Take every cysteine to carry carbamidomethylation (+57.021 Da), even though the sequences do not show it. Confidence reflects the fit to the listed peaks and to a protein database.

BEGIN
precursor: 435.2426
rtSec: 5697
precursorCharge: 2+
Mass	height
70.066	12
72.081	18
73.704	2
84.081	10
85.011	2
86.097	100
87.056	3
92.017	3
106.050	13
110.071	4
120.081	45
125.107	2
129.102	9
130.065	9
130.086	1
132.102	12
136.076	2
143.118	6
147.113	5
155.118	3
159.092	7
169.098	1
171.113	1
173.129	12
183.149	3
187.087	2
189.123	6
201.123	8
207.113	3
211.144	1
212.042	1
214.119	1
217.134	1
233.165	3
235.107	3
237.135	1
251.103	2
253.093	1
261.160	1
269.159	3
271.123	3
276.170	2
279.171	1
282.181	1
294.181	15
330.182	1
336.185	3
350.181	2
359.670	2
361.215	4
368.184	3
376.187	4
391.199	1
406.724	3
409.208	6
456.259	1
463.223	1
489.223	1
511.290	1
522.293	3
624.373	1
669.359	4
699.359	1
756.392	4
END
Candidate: LSFIDFK
Chance of being right: 99%
Modified residues: none
Molecular formula: C43H64N8O11
Precursor error: +1.4 ppm
Backbone bonds with an ion: 6 of 6
Protein's organism: Nematostella vectensis
Labelled peaks: 86.097 = imm(L/I); 120.081 = imm(F); 294.181 = y2; 173.129 = a2; 84.081 = imm(K-NH3); 129.102 = y1-H2O; 201.123 = b2; 409.208 = y3; 147.113 = y1; 756.392 = y6; 669.359 = y5; 376.187 = FID internal; 235.107 = SF internal; 522.293 = y4; 207.113 = SF-CO internal; 233.165 = FI-CO internal; 276.170 = y2-H2O; 330.182 = b3-H2O; 261.160 = FI internal; 130.086 = y1-NH3; 391.199 = y3-H2O

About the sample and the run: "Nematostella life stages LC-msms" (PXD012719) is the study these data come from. The sample is from Nematostella vectensis. Protease: trypsin. The mass spectrometer used was Q Exactive, with HCD as the fragmentation method.